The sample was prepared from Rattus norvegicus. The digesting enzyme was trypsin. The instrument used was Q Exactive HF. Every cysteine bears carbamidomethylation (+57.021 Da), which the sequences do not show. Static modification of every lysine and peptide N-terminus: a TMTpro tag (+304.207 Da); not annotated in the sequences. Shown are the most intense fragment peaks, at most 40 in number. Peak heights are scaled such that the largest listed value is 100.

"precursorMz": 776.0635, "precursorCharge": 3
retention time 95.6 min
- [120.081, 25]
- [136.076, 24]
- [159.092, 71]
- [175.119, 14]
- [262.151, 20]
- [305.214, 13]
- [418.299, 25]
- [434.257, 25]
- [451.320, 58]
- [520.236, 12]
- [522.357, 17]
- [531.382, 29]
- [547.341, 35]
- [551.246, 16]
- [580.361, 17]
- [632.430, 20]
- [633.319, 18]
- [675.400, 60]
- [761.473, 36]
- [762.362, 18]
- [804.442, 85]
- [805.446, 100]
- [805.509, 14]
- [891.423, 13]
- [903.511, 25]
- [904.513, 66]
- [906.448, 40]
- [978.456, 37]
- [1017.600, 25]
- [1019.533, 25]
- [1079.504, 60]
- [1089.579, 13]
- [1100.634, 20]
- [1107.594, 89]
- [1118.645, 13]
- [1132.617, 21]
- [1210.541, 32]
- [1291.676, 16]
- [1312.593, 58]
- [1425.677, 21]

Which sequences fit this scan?
ELQEVITMTSQELEESR [0.99]

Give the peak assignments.
175.119: y1 +R; 262.151: y2 +S; 520.236: y4 +EE; 633.319: y5 +L; 762.362: y6 +E; 434.257: b1 +E; 547.341: b2 +L; 675.400: b3 +Q; 804.442: b4 +E; 903.511: b5 +V; 305.214: cleaved tag

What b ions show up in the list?
b1, b2, b3, b4 and b5.

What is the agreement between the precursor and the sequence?
Calculated m/z 776.0638 implies an error of -0.3 ppm.

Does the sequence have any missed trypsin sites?
None.

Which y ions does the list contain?
y1, y2, y4, y5 and y6.